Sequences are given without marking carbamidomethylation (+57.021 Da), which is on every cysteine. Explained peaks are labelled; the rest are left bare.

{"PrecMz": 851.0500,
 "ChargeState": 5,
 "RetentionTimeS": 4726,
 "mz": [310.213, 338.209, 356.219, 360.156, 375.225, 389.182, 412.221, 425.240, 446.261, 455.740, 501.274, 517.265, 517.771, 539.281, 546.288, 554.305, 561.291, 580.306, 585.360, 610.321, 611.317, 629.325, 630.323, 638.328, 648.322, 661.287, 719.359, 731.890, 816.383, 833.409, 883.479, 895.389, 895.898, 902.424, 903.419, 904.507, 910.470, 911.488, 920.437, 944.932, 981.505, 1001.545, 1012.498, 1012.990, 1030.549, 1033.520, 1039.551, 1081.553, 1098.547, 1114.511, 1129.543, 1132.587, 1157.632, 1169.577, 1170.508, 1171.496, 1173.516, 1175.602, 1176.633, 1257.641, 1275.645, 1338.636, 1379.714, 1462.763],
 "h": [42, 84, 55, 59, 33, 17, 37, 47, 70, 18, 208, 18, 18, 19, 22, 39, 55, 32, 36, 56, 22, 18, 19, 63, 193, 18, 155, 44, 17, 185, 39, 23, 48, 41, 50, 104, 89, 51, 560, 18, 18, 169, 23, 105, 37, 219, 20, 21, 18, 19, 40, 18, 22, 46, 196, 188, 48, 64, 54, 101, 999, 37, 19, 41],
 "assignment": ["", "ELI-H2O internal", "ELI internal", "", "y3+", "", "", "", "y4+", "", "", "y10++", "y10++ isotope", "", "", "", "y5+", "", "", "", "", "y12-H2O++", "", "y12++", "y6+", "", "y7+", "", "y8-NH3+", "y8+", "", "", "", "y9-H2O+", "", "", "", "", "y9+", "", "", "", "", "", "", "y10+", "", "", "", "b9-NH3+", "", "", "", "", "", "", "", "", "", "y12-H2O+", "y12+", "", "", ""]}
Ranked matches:
#1 [Carbamyl]-QAEVNRMMKLIINSLYKNKEIFLRELISNASDALDK 90%
Mods: carbamylation on the N-terminus | Molecular formula: C186H312N52O57S2 | Theoretical neutral mass: 4250.2555 Da | Error: -9.9 ppm | From protein: Endoplasmin (HSP90B1, P14625) | Position in protein: 79-114 | Species: Homo sapiens

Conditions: Sample species: Homo sapiens. The sample: material: colon mucosa biopsy (sigmoid); clinical group: healthy control; method: nanoLC C18, Q Exactive Plus, positive DDA, label-free. The method of fragmentation was HCD.